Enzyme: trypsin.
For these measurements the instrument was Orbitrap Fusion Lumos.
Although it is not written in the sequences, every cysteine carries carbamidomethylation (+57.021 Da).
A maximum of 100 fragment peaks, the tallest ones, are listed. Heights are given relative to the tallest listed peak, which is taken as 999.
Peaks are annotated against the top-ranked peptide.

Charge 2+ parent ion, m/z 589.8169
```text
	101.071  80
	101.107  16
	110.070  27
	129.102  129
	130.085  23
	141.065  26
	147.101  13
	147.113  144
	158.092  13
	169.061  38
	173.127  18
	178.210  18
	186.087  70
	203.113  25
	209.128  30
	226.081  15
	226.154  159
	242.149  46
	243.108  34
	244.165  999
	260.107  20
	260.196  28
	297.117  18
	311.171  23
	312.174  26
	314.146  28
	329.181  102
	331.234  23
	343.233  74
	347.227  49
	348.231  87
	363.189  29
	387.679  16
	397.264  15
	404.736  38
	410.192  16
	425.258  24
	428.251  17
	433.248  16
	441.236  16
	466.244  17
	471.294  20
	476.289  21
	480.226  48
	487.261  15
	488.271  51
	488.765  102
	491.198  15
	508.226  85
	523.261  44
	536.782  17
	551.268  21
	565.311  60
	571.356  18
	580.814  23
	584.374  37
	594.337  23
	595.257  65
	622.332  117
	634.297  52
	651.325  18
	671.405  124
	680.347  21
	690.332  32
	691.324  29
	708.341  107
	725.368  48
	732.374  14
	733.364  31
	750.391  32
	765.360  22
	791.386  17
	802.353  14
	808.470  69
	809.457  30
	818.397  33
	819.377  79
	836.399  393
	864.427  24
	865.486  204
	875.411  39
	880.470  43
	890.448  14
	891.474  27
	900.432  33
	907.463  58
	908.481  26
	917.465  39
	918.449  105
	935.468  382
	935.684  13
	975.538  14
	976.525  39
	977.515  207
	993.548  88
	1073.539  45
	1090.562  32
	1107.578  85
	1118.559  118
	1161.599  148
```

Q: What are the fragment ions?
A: 147.113 [y1] | 244.165 [y2] | 343.233 [y3] | 471.294 [y4] | 584.374 [y5] | 671.405 [y6] | 808.470 [y7] | 404.736 [y7^2+] | 865.486 [y8] | 433.248 [y8^2+] | 993.548 [y9] | 1107.578 [y10] | 186.087 [b2] | 314.146 [b3] | 508.226 [b5] | 595.257 [b6] | 708.341 [b7] | 836.399 [b8] | 935.468 [b9] | 129.102 [y1-H2O] | 130.085 [y1-NH3] | 226.154 [y2-H2O] | 975.538 [y9-H2O] | 976.525 [y9-NH3] | 488.271 [y9-H2O^2+] | 488.765 [y9-NH3^2+] | 1090.562 [y10-NH3] | 169.061 [b2-NH3] | 297.117 [b3-NH3] | 491.198 [b5-NH3] | 690.332 [b7-H2O] | 819.377 [b8-NH3] | 410.192 [b8-NH3^2+] | 917.465 [b9-H2O] | 918.449 [b9-NH3] | 158.092 [a2] | 680.347 [a7] | 580.814 [parent-H2O^2+] | 242.149 [int(LQ)] | 243.108 [int(NQ)] | 311.171 [int(SLQ-H2O)] | 329.181 [int(SLQ)] | 428.251 [int(SLQV)] | 101.071 [imm Q] | 101.107 [imm K] | 110.070 [imm H]

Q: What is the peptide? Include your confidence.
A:
- ANQGHSLQVPK, probability 99%

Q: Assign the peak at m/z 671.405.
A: mz=671.405; ion=y6; description=the last 6 residues (SLQVPK), charge 1+

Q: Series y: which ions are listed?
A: y1, y2, y3, y4, y5, y6, y7, y8, y9 and y10.

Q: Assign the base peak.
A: m/z 244.165 is labelled y2, which refers to the last 2 residues (PK), charge 1+.